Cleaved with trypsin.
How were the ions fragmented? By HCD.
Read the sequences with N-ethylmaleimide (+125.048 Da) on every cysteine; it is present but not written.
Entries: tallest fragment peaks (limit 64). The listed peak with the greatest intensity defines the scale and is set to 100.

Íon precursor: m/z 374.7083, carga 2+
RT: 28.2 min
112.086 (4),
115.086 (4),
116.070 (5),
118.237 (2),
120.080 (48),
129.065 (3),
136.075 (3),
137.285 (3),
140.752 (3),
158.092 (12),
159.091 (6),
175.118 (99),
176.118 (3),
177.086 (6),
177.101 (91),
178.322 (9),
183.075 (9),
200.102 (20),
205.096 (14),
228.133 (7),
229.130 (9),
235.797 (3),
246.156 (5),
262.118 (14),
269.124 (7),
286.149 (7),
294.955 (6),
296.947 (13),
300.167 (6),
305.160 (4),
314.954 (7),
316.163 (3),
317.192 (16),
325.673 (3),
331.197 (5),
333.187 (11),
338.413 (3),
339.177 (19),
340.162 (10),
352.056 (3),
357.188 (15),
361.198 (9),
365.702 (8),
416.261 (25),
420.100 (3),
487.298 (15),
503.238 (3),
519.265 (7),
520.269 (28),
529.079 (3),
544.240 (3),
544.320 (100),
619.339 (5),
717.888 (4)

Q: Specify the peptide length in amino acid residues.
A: Its length is 8 residues.

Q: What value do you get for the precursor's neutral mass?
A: That works out to 747.402 Da: (m/z − 1.00728) × 2.

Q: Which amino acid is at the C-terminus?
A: It is arginine (R).

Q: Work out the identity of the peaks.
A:
- 175.118: y1 +R
- 246.156: y2 +A
- 317.192: y3 +A
- 416.261: y4 +V
- 487.298: y5 +A
- 544.320: y6 +G
- 205.096: b2 +GF
- 262.118: b3 +G
- 158.092: y1-NH3
- 229.130: y2-NH3
- 300.167: y3-NH3
- 177.101: a2
- 365.702: p-H2O^2
- 129.065: GA internal
- 228.133: GAV internal
- 112.086: imm R-NH3
- 120.080: imm F

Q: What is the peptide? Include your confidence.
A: GFGAVAAR
P(correct): 99%
Close rivals: nothing close